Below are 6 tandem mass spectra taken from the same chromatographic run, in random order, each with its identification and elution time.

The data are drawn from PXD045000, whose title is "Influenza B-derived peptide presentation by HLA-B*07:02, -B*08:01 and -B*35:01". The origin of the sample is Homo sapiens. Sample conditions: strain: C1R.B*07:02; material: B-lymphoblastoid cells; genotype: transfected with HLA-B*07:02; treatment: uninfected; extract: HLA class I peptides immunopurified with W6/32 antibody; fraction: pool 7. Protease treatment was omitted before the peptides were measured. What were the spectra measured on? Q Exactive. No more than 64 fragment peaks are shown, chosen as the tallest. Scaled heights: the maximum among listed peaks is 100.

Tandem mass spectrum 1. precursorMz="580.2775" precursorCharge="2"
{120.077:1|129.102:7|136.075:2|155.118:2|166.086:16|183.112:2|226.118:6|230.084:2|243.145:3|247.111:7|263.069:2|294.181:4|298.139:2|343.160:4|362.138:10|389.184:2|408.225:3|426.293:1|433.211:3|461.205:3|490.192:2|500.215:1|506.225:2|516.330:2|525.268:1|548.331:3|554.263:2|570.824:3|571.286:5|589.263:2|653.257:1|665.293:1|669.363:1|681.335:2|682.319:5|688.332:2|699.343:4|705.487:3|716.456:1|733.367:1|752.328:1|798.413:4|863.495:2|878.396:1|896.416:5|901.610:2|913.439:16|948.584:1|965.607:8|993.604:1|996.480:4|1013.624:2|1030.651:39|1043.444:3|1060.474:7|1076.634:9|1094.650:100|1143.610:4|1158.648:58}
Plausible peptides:
#1 VM(ox)DVQYNKF - firm, 99%
Peak assignments:
* 136.075 = imm. Y
* 166.086 = y1
* 183.112 = b2-CH4SO
* 247.111 = b2
* 294.181 = y2
* 298.139 = b3-CH4SO
* 343.160 = int DVQ
* 362.138 = b3
* 408.225 = y3
* 433.211 = a4
* 461.205 = b4
* 490.192 = int M(ox)DVQ
* 506.225 = int DVQY
* 525.268 = b5-CH4SO
* 554.263 = y4-NH3
* 571.286 = y4
* 589.263 = b5
* 682.319 = y5-NH3
* 688.332 = b6-CH4SO
* 699.343 = y5
* 752.328 = b6
* 798.413 = y6
* 896.416 = y7-NH3
* 913.439 = y7
* 996.480 = y8-CH4SO
* 1043.444 = y8-NH3
* 1060.474 = y8
Retention time: 34.4 min

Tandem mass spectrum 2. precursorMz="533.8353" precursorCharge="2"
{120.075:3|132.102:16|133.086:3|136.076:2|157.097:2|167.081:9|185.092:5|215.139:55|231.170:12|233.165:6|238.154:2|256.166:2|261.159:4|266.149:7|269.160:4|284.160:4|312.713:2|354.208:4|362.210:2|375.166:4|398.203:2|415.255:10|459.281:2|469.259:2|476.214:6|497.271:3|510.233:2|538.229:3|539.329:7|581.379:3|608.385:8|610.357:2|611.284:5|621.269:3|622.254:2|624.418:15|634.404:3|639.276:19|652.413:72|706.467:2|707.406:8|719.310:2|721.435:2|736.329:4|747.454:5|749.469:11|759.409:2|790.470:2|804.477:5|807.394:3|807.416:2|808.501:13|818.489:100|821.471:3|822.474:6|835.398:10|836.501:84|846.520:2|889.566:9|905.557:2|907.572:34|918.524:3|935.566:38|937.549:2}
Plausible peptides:
#1 APRLTLPSVI - firm, 99%
Peak assignments:
* 132.102 = y1
* 157.097 = int PS-CO
* 167.081 = int PS-H2O
* 185.092 = int PS
* 215.139 = int LT
* 231.170 = y2
* 266.149 = int PSV-H2O
* 284.160 = int PSV
* 415.255 = y4
* 459.281 = b9-H2O^2+
* 539.329 = b5
* 581.379 = int PRLTL
* 624.418 = a6
* 634.404 = b6-H2O
* 652.413 = b6
* 749.469 = b7
* 808.501 = a8
* 818.489 = b8-H2O
* 836.501 = b8
* 907.572 = a9
* 935.566 = b9
Probably mixed in: IFTPIVEHL (2+, m/z 534.81): b2 261.159, y2 269.160, b3 362.210, y3 398.203, y4 497.271, y5 610.357, y6 707.406
Retention time: 56.1 min

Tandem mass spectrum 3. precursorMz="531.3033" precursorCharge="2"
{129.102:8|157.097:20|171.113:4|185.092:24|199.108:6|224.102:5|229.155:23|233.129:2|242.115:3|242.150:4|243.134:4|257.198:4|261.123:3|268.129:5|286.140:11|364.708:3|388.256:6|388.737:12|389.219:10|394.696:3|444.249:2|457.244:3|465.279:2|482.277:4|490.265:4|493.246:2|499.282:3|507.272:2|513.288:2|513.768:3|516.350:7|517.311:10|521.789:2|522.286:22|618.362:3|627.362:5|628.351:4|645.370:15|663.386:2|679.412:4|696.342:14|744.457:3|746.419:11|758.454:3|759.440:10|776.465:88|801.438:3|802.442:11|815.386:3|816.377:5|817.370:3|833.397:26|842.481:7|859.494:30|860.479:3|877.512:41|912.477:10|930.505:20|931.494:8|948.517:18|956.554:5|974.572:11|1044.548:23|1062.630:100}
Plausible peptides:
#1 SPTPYKKQL - firm, 99%
Peak assignments:
* 157.097 = a2
* 171.113 = int PT-CO
* 185.092 = b2
* 199.108 = int PT
* 233.129 = int PY-CO
* 242.150 = y2-H2O
* 243.134 = y2-NH3
* 257.198 = int KK
* 261.123 = int PY
* 268.129 = b3-H2O
* 286.140 = b3
* 388.256 = y3
* 388.737 = y6^2+
* 389.219 = int PYK
* 457.244 = b8-NH3^2+
* 490.265 = int TPYK
* 516.350 = y4
* 517.311 = int PYKK
* 645.370 = int PYKKQ
* 679.412 = y5
* 759.440 = y6-NH3
* 776.465 = y6
* 802.442 = b7
* 859.494 = y7-H2O
* 860.479 = y7-NH3
* 877.512 = y7
* 930.505 = b8
* 956.554 = y8-H2O
* 974.572 = y8
Retention time: 21.7 min

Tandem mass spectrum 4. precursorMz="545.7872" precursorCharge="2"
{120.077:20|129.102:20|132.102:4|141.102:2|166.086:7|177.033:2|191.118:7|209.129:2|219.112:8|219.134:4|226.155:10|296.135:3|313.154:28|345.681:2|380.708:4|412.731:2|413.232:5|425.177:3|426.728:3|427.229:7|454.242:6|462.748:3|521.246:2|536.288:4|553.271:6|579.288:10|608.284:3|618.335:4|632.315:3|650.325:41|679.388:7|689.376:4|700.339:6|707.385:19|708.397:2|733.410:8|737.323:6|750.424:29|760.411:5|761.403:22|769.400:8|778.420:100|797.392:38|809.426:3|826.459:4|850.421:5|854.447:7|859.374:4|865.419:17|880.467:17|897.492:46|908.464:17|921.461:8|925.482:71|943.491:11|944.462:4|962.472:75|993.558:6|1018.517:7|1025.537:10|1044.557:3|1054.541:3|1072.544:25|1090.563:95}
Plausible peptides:
#1 KPKESHAFF - firm, 99%
Peak assignments:
* 166.086 = y1
* 191.118 = int AF-CO
* 209.129 = b2-NH3
* 219.112 = int AF
* 226.155 = b2
* 296.135 = int SHA
* 313.154 = y2
* 345.681 = b6-NH3^2+
* 380.708 = b7-H2O^2+
* 425.177 = int ESHA
* 454.242 = b8-H2O^2+
* 521.246 = y4
* 579.288 = int PKESH
* 608.284 = y5
* 650.325 = int PKESHA
* 679.388 = a6
* 689.376 = b6-H2O
* 707.385 = b6
* 737.323 = y6
* 750.424 = a7
* 760.411 = b7-H2O
* 778.420 = b7
* 865.419 = y7
* 897.492 = a8
* 908.464 = b8-NH3
* 925.482 = b8
* 944.462 = y8-H2O
* 962.472 = y8
* 1090.563 = p
Retention time: 24.0 min

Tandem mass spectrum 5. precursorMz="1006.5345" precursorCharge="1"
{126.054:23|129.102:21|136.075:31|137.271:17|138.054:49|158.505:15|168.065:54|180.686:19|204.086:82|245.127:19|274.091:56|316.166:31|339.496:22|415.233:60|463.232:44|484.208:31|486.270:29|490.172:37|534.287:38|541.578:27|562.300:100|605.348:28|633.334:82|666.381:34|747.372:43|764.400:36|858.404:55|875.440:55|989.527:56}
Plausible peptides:
#1 FPFAVANQL - firm, 98%
Peak assignments:
* 245.127 = b2
* 316.166 = int PFA
* 415.233 = int PFAV
* 463.232 = b4
* 486.270 = int PFAVA
* 562.300 = b5
* 633.334 = b6
* 747.372 = b7
* 858.404 = b8-NH3
* 875.440 = b8
Retention time: 70.3 min

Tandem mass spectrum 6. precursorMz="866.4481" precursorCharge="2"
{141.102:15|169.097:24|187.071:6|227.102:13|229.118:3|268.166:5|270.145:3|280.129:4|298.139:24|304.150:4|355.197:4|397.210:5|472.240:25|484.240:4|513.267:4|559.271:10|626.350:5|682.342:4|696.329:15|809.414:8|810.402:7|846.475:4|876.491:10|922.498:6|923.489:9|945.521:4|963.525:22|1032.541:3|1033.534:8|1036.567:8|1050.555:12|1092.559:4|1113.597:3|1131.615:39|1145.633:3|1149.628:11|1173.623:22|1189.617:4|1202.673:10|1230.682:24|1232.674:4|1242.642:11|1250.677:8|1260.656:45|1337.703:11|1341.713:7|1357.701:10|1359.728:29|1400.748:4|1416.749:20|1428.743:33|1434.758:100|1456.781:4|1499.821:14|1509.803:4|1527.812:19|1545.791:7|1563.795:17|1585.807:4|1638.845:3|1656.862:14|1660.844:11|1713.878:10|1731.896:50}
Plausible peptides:
#1 APEPSTVQILHSPAVEG - firm, 99%
Peak assignments:
* 141.102 = a2
* 169.097 = b2
* 187.071 = y2-H2O
* 227.102 = int PE
* 229.118 = int VE
* 268.166 = int PAV
* 270.145 = a3
* 280.129 = b3-H2O
* 298.139 = b3
* 304.150 = y3
* 355.197 = int SPAV
* 397.210 = int PAVE
* 472.240 = y5
* 513.267 = int PSTVQ
* 559.271 = y6
* 626.350 = int PSTVQI
* 682.342 = b7
* 696.329 = y7
* 809.414 = y8
* 810.402 = b8
* 922.498 = y9
* 923.489 = b9
* 1032.541 = y10-H2O
* 1033.534 = y10-NH3
* 1036.567 = b10
* 1050.555 = y10
* 1131.615 = y11-H2O
* 1145.633 = a11
* 1149.628 = y11
* 1173.623 = b11
* 1242.642 = b12-H2O
* 1250.677 = y12
* 1260.656 = b12
* 1337.703 = y13
* 1357.701 = b13
* 1400.748 = a14
* 1416.749 = y14-H2O
* 1428.743 = b14
* 1434.758 = y14
* 1499.821 = a15
* 1509.803 = b15-H2O
* 1527.812 = b15
* 1545.791 = y15-H2O
* 1563.795 = y15
* 1638.845 = b16-H2O
* 1656.862 = b16
* 1660.844 = y16
* 1731.896 = p
Retention time: 47.5 min